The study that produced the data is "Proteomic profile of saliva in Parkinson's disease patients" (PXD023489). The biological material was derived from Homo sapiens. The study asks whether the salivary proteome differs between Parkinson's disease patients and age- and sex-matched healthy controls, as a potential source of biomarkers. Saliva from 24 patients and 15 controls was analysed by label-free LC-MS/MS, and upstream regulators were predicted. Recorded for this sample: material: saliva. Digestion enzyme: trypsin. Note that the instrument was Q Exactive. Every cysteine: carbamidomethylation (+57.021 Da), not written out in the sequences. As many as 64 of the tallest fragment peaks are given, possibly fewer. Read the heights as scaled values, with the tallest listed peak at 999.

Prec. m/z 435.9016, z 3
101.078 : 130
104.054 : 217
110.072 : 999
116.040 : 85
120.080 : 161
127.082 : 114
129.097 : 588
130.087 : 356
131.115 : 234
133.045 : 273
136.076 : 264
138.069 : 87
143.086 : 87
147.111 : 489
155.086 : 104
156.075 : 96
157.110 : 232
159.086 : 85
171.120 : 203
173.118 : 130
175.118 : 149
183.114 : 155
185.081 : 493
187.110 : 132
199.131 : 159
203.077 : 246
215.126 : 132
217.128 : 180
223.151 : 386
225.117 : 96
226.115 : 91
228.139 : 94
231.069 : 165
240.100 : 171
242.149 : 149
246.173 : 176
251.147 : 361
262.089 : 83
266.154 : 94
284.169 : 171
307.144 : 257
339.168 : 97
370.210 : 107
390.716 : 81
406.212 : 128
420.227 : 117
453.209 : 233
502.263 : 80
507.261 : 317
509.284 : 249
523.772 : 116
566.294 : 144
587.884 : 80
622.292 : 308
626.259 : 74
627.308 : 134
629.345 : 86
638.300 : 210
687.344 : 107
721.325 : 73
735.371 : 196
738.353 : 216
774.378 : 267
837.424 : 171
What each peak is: 147.111 = y1+ +K, 284.169 = y2+ +H, 509.284 = y4+ +PQ, 738.353 = y6+ +DN, 837.424 = y7+ +V, 242.149 = b2+ +IQ, 370.210 = b3+ +Q, 130.087 = y1-NH3+, 721.325 = y6-NH3+, 523.772 = y9-H2O++, 110.072 = H immonium
Best match: IQQVVDNPQHK
ID confidence: confident, 99%
Other contenders: none found
PTMs: none
Mass error: -0.6 ppm
Explained intensity: 25%
Bond coverage: 7 of 10
Source protein: BPI fold-containing family A member 2 (BPIFA2, Q96DR5)
Location: 232-242
Taxon: Homo sapiens